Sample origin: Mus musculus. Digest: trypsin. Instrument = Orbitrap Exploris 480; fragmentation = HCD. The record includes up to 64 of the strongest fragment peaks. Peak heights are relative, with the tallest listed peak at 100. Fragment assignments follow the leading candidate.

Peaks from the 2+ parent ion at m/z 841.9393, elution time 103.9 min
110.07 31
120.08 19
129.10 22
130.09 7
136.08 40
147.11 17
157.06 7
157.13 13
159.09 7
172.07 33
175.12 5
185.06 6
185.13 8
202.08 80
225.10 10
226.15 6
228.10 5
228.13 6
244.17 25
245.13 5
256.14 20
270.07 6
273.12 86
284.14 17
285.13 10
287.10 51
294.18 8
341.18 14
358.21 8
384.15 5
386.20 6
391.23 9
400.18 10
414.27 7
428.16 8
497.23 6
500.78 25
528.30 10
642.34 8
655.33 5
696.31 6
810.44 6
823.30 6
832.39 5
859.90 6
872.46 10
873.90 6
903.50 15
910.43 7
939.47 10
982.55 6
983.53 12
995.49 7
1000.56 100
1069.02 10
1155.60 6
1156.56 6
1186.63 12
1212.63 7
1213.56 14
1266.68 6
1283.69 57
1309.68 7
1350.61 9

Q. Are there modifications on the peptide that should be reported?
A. Negative.

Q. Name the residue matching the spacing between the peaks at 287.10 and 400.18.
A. Peak-to-peak difference 113.08; matches leucine or isoleucine (L/I), residue mass 113.08.

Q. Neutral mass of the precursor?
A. 1681.864 Da, calculated as (m/z − 1.00728) × 2.

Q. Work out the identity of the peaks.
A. {"120.08": "immonium F", "129.10": "y1-H2O", "130.09": "y1-NH3", "147.11": "y1", "159.09": "immonium W", "172.07": "b2", "270.07": "b3-NH3", "287.10": "b3", "294.18": "y2", "400.18": "b4", "497.23": "b5", "500.78": "y8++", "642.34": "y10++", "903.50": "y7", "982.55": "y8-H2O", "983.53": "y8-NH3", "1000.56": "y8", "1186.63": "y9", "1283.69": "y10"}

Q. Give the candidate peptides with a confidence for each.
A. NGDLPWPPLRNEFK
Probability correct: 99%
Probably co-isolated: SNAIFGLGVLAEHGGC[Carbamidomethyl]PAQDHFPK, charge 3, m/z 841.41; its peaks: b2 202.08, y2 244.17, b3 273.12, b4 386.20, y3 391.23, y8 939.47, b13 1309.68, y12 1350.61